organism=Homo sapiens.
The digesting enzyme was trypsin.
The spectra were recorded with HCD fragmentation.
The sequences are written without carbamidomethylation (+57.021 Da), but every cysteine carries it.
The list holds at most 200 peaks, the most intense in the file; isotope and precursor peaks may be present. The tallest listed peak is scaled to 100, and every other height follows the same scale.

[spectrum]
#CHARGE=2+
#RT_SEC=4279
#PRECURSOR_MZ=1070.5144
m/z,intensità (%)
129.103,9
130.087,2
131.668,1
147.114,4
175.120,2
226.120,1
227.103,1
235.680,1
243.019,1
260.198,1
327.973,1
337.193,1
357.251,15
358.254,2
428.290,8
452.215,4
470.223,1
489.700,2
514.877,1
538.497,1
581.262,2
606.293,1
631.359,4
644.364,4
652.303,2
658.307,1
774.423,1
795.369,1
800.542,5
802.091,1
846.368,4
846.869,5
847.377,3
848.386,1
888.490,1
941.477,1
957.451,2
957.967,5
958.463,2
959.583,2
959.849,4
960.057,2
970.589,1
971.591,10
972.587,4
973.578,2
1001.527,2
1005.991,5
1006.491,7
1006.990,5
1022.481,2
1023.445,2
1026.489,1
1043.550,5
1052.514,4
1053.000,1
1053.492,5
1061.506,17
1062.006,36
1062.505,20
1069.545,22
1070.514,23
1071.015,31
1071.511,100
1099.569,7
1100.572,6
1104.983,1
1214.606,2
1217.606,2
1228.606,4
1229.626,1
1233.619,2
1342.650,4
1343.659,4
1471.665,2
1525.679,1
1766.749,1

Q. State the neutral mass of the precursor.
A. 2139.014 Da, from (m/z − 1.00728) × 2.

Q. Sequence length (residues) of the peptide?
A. It has 20 residues.

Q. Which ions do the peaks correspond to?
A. 147.114: y1 +K | 260.198: y2 +L | 357.251: y3 +P | 428.290: y4 +A | 644.364: y6 +SE | 1099.569: y11 | 1228.606: y12 +E | 1342.650: y13 +N | 957.451: y18++ | 1005.991: y19++ +P | 227.103: b2 +EP | 470.223: b4 +KD | 129.103: y1-H2O | 130.087: y1-NH3 | 606.293: y12-NH3++ | 337.193: b3-H2O | 452.215: b4-H2O | 581.262: b5-H2O | 652.303: b6-H2O | 1023.445: b9-H2O | 1766.749: b17-NH3 | 1061.506: prec-H2O++ | 1062.006: prec-NH3++ | 1070.514: prec++ | 226.120: internal GPA | 358.254: y3 iso1 | 1006.491: y19++ iso1 | 1006.990: y19++ iso2 | 1062.505: prec-NH3++ iso1 | 1071.015: prec++ iso1 | 1100.572: y11 iso1 | 1343.659: y13 iso1

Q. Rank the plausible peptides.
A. EPKDEAQNEGPATESEAPLK
ID confidence: very strong, 99%

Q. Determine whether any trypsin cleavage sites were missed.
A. 1, namely after K3.